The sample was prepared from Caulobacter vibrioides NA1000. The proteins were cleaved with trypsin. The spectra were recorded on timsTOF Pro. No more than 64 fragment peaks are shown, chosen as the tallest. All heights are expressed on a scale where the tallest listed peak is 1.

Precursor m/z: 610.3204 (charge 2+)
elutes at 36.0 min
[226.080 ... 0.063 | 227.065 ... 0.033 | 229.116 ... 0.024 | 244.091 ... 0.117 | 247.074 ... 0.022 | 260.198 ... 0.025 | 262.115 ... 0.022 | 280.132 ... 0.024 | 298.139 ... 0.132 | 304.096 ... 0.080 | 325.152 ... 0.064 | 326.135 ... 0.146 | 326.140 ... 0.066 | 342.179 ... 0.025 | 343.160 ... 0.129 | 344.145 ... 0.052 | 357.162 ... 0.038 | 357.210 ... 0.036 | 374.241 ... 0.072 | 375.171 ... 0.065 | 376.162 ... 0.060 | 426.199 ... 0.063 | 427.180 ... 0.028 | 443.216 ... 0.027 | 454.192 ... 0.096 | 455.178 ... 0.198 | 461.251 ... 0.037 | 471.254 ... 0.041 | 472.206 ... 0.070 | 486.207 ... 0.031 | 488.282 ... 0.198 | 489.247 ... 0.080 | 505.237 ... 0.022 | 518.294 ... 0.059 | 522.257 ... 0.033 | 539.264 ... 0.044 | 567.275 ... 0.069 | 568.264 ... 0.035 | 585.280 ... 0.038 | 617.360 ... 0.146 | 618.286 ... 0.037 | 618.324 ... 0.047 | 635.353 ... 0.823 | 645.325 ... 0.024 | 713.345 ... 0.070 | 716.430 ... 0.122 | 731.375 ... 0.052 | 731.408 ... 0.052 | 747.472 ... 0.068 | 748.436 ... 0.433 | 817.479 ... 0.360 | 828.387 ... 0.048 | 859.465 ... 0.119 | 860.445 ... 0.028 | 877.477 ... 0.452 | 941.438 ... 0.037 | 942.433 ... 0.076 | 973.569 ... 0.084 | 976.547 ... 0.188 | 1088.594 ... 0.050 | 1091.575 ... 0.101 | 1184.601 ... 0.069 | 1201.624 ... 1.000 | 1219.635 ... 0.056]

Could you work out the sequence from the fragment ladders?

From precursor m/z 610.3204 and charge 2+, the neutral mass comes to 1218.626 Da.

y-ion ladder, read starting at the C-terminus, from H2O plus a proton (19.018):
y2 260.198: +241.180 = a gap that may be K + L/I (this step gives no order)
y3 374.241: +114.043 = N
y4 488.282: +114.041 = N
y5 635.353: +147.071 = F
y6 748.436: +113.083 = L/I
y7 877.477: +129.041 = E
y8 976.547: +99.070 = V
y9 1091.575: +115.028 = D
Gap between the last y ion and the whole peptide (MH+): 128.06 = Q

For the b series, read from the N-terminus and start from a proton (1.007):
b2 244.091: +243.084 = a gap that may be D + Q, or E + N, or G + W (this step gives no order)
b3 343.160: +99.069 = V
b4 472.206: +129.046 = E
b5 585.280: +113.074 = L/I

Sequence with mass gaps: QDVELFNN{241.180}. I and L are not distinguished.

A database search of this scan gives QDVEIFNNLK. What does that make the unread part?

LK weighs 241.179, for the gap of 241.180.
Calculated mass 1218.624 Da; observed 1218.626 Da.

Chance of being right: 0.99
Fragment matches:
226.080 b2-18
227.065 b2-17
229.116 internal-VE
244.091 b2
260.198 y2
325.152 b3-18
326.135 b3-17
342.179 internal-NNL
343.160 b3
344.145 internal-DVE
357.210 y3-17
374.241 y3
376.162 internal-FNN
454.192 b4-18
455.178 b4-17
471.254 y4-17
472.206 b4
488.282 y4
489.247 internal-IFNN
567.275 b5-18
568.264 b5-17
585.280 b5
618.324 y5-17
635.353 y5
731.408 y6-17
748.436 y6
828.387 b7-18
859.465 y7-18
860.445 y7-17
877.477 y7
942.433 b8-18
976.547 y8
1091.575 y9
1219.635 p